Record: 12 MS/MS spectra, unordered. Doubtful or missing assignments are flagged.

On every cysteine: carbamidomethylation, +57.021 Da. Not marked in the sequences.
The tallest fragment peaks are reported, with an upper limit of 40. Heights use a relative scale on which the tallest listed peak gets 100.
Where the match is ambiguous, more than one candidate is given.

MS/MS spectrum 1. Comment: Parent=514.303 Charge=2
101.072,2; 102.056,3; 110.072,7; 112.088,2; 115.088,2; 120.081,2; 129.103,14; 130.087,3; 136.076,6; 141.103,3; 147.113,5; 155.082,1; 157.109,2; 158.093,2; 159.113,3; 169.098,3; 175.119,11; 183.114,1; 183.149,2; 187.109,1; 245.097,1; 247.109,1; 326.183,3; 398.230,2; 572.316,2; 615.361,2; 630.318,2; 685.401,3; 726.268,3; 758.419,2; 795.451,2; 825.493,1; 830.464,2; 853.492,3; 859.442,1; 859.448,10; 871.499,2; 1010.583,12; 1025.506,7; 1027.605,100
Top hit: RISNTLPAR
P(correct): 90%
Competing matches: none close
Elemental formula: C43H78N16O13
Calculated mass: 1026.5934 Da
Explained intensity: 56%
Observed mass: 1026.591 Da
What each peak is: 1027.605 [p], 175.119 [y1], 326.183 [y3-17], 685.401 [b6], 853.492 [b8], 871.499 [y8], 758.419 [y7], 112.088 [Imm-R-17], 572.316 [b5], 157.109 [y1-18], 158.093 [y1-17], 825.493 [a8]

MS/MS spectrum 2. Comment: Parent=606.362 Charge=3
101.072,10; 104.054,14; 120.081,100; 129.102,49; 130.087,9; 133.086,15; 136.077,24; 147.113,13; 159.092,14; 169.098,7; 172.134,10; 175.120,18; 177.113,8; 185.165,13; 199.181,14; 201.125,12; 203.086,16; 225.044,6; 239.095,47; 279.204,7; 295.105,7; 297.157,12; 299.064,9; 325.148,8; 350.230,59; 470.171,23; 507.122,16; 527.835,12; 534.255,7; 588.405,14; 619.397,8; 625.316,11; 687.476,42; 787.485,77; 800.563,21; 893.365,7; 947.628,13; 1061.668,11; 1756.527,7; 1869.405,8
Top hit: QNVVMAINFLVSLLKK
P(correct): 90%
Competing matches: none close
Elemental formula: C84H145N21O21S
Calculated mass: 1816.0645 Da
Explained intensity: 40%
Observed mass: 1816.064 Da
What each peak is: 120.081 [Imm-F], 129.102 [y1-18], 687.476 [y6], 800.563 [y7], 104.054 [Imm-M], 588.405 [y5], 947.628 [y8], 147.113 [y1], 1061.668 [y9], 625.316 [b6-18], 101.072 [a1], 130.087 [y1-17], 325.148 [b3-17]

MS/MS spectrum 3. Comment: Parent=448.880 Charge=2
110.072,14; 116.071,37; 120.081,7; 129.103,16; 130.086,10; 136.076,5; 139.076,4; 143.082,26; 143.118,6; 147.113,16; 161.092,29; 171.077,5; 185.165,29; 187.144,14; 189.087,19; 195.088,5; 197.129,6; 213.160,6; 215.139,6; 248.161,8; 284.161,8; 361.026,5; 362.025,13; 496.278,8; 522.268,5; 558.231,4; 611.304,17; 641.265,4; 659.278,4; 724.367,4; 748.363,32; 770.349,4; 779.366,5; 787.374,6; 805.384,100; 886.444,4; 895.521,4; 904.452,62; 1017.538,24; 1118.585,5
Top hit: none found
Observed mass: 895.745 Da

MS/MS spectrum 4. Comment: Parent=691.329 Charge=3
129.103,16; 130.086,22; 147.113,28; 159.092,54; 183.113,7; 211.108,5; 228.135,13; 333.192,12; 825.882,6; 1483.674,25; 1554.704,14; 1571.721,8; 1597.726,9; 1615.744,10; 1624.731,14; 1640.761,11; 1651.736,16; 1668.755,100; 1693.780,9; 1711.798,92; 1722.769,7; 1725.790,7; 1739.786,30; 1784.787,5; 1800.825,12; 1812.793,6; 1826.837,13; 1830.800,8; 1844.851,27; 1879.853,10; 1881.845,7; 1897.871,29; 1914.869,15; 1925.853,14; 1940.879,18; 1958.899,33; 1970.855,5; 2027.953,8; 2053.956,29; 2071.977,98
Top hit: FEKRNNPYEGM[Oxidation]TAEEIK
P(correct): 55%
Competing matches: something unlisted (confidence 45%)
Observed mass: 2070.965 Da
What each peak is: 2071.977 [p], 147.113 [y1], 1483.674 [b12], 130.086 [y1-17], 129.103 [y1-18], 1554.704 [b13], 1812.793 [b15], 825.882 [y14-17(2+)], 1784.787 [a15]

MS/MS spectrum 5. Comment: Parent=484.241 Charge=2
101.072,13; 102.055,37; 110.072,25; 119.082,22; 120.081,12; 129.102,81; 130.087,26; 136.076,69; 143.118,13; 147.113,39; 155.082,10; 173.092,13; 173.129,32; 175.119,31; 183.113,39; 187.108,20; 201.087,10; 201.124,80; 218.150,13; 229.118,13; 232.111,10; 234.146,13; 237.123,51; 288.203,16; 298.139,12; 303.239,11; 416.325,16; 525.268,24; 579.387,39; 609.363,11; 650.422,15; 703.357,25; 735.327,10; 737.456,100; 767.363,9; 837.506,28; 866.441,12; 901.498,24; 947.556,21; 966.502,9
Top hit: TYEEGGIAK
P(correct): 70%
Competing matches: something unlisted (confidence 30%)
Observed mass: 966.467 Da
What each peak is: 129.102 [y1-18], 201.124 [y2-17], 136.076 [Imm-Y], 237.123 [a2], 147.113 [y1], 102.055 [Imm-E], 130.087 [y1-17], 703.357 [y7], 218.150 [y2], 866.441 [y8]

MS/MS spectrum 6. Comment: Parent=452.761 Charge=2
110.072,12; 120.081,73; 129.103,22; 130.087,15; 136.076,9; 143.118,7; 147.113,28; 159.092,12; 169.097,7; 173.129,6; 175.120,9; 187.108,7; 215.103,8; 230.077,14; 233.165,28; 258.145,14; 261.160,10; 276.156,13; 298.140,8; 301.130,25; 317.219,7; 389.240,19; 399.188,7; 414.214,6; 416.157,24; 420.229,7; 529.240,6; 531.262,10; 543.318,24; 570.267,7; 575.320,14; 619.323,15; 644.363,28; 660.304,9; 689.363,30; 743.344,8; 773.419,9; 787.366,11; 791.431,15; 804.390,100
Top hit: LFTPEAVK
P(correct): 90%
Competing matches: none close
Elemental formula: C43H69N9O12
Calculated mass: 903.5066 Da
Explained intensity: 40%
Observed mass: 903.507 Da
What each peak is: 120.081 [Imm-F], 233.165 [a2], 644.363 [y6], 147.113 [y1], 543.318 [y5], 129.103 [y1-18], 130.087 [y1-17], 791.431 [y7], 261.160 [b2], 773.419 [y7-18], 298.140 [internal PEA], 399.188 [internal TPEA], 317.219 [y3]

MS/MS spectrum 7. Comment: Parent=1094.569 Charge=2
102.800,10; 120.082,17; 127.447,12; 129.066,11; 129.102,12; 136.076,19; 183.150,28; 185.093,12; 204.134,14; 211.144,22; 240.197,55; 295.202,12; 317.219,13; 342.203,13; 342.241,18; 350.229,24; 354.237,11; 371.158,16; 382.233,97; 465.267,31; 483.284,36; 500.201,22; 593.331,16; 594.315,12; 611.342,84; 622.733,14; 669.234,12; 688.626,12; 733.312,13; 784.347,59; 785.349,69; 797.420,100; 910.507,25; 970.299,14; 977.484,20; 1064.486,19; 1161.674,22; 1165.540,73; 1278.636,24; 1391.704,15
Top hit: KETLPLDIPAPYTAMDEKR
P(correct): 45%
Competing matches: something unlisted (confidence 55%)
Observed mass: 2187.123 Da
What each peak is: 910.507 [b8], 1278.636 [y11], 136.076 [Imm-Y], 1391.704 [y12]

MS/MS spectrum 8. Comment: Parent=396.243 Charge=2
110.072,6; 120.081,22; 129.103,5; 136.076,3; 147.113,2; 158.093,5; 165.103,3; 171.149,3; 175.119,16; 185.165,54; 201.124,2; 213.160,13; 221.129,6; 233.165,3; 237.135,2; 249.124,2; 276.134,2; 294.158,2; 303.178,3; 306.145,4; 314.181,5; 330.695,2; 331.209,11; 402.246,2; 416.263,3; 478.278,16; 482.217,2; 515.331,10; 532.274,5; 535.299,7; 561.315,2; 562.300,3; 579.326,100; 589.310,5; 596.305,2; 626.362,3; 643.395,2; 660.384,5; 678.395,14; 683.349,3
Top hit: LVTFGVR
P(correct): 95%
Competing matches: none close
Elemental formula: C37H62N10O9
Calculated mass: 790.4701 Da
Explained intensity: 79%
Observed mass: 790.471 Da
What each peak is: 579.326 [y5], 185.165 [a2], 120.081 [Imm-F], 175.119 [y1], 478.278 [y4], 678.395 [y6], 213.160 [b2], 331.209 [y3], 221.129 [internal TF-28], 158.093 [y1-17], 660.384 [y6-18], 314.181 [y3-17], 306.145 [internal TFG], 562.300 [y5-17], 330.695 [y6-18(2+)], 249.124 [internal TF], 201.124 [internal VT], 561.315 [y5-18]

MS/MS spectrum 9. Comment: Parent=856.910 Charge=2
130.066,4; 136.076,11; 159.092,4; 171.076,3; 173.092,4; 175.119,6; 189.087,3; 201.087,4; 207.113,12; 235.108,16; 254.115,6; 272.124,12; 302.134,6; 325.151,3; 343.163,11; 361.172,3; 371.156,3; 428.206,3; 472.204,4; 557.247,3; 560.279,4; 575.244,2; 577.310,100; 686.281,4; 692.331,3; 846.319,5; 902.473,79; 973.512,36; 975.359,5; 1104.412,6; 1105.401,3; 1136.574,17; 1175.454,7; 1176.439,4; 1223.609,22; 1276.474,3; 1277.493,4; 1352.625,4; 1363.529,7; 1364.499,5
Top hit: none found
Observed mass: 1711.805 Da

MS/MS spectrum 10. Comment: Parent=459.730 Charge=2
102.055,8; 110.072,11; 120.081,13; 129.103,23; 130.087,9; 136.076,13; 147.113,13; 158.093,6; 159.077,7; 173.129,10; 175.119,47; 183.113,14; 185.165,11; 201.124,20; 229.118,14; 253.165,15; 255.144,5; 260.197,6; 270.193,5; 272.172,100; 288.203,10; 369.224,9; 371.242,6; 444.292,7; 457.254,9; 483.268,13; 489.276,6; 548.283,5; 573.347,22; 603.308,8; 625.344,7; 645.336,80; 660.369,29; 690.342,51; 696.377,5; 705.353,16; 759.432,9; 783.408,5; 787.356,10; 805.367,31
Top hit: LDSGEELR
P(correct): 95%
Competing matches: none close
Elemental formula: C37H63N11O16
Calculated mass: 917.4454 Da
Explained intensity: 31%
Observed mass: 917.445 Da
What each peak is: 690.342 [y6], 175.119 [y1], 805.367 [y7], 201.124 [a2], 229.118 [b2], 787.356 [y7-18], 288.203 [y2], 603.308 [y5], 102.055 [Imm-E], 158.093 [y1-17], 270.193 [y2-18]

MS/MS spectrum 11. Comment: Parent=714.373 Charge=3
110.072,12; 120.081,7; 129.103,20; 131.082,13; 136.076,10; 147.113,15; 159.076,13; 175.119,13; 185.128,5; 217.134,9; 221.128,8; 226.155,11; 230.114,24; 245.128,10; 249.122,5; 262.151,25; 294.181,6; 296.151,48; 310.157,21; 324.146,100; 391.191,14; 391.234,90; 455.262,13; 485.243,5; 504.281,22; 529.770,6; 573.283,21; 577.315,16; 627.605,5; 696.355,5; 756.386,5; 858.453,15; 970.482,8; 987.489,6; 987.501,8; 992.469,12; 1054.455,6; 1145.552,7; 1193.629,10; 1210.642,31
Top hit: no reliable match
Observed mass: 2140.097 Da

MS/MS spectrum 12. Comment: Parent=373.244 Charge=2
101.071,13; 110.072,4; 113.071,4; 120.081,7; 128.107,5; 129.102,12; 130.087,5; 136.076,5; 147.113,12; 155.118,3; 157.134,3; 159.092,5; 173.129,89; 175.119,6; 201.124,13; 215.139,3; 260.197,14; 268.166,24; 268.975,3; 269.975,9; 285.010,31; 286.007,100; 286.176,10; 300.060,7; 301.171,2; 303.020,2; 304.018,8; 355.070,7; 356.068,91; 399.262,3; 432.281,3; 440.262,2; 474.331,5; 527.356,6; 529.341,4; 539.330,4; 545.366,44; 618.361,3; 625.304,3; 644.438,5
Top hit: TVATLLK
P(correct): 90%
Competing matches: none close
Elemental formula: C34H64N8O10
Calculated mass: 744.4745 Da
Explained intensity: 42%
Observed mass: 744.473 Da
What each peak is: 173.129 [a2], 545.366 [y5], 268.166 [internal ATL-18], 260.197 [y2], 201.124 [b2], 147.113 [y1], 129.102 [y1-18], 286.176 [internal ATL], 527.356 [y5-18], 644.438 [y6], 474.331 [y4], 130.087 [y1-17], 399.262 [internal ATLL]

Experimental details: The sample was sourced from Trypanosoma brucei. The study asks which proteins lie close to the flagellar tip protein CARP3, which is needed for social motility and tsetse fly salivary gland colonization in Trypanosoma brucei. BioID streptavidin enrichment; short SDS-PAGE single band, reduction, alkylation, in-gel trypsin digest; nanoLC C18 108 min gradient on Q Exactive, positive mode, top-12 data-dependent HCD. Proteolysis: trypsin. Instrument | Q Exactive. Fragment m/z values are singly charged equivalents where a charge could be assigned, and as recorded otherwise.